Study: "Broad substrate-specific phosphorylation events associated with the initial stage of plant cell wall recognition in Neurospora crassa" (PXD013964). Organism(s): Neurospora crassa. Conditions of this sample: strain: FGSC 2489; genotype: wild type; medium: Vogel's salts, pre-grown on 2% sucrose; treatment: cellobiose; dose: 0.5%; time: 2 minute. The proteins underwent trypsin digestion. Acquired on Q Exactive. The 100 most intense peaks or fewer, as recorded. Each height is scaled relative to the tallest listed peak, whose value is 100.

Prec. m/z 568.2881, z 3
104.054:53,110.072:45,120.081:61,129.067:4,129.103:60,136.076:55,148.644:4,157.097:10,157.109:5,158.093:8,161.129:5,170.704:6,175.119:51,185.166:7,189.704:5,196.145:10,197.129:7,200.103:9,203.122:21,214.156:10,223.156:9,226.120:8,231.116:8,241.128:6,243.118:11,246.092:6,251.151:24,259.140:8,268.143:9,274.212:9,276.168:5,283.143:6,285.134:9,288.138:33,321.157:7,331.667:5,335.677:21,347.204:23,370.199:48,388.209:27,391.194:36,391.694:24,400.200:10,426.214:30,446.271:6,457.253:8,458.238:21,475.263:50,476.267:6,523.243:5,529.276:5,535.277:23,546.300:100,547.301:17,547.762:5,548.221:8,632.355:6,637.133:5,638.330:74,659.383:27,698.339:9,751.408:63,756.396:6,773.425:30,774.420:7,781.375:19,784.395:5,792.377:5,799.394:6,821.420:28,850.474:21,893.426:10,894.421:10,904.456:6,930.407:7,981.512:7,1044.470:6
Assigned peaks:
104.054,imm. M
110.072,imm. H
120.081,imm. F
136.076,imm. Y
157.109,y1-H2O+
158.093,y1-NH3+
175.119,y1+
200.103,int. AQ
223.156,a2+
246.092,int. MN
251.151,b2+
259.140,y2-NH3+
268.143,b4++
276.168,y2+
285.134,int. HF
347.204,y3+
370.199,b3-H2O+
388.209,b3+
391.194,b6-H2O++
391.694,b6-H2O++ M+1
400.200,b6++
457.253,y4-H2O+
458.238,y4-NH3+
475.263,y4+
476.267,y4+ M+1
529.276,y5-NH3+
535.277,b4+
546.300,y5+
547.301,y5+ M+1
659.383,y6+
698.339,b5+
756.396,y7-NH3+
773.425,y7+
781.375,b6-H2O+
799.394,b6+
904.456,y8+
1044.470,b8+
Proposed sequence: HLHFYTMNLAQATR
Reliability: 99%
Backbone bonds with an ion: 12 of 13; Protein match: Methylenetetrahydrofolate reductase 1 (NCU07690, Q7S830); Protein positions: 272-285; Organism: Neurospora crassa; Precursor neutral mass: 1701.842 Da; Order not shown by the fragments: H1-L2